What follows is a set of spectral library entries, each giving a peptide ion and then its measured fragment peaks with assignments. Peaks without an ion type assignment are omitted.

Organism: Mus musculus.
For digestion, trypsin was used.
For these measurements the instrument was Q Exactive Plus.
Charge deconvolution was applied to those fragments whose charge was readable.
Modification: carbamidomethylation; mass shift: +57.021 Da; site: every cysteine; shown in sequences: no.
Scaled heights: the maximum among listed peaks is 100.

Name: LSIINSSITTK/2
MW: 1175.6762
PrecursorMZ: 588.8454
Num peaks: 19
84.081 5 Imm-K-NH3
86.097 100 Imm-L/I
129.103 4 y1-H2O
130.086 4 y1-NH3
147.113 6 y1
173.128 15 a2
183.114 3 b2-H2O
199.181 7 internal II-CO
201.123 16 b2
227.176 3 internal II
248.161 2 y2
296.198 13 b3-H2O
314.206 4 b3
349.208 9 y3
636.357 8 y6
750.401 21 y7
863.477 16 y8
976.574 3 y9
1063.605 4 y10
Estimated confidence: 0.99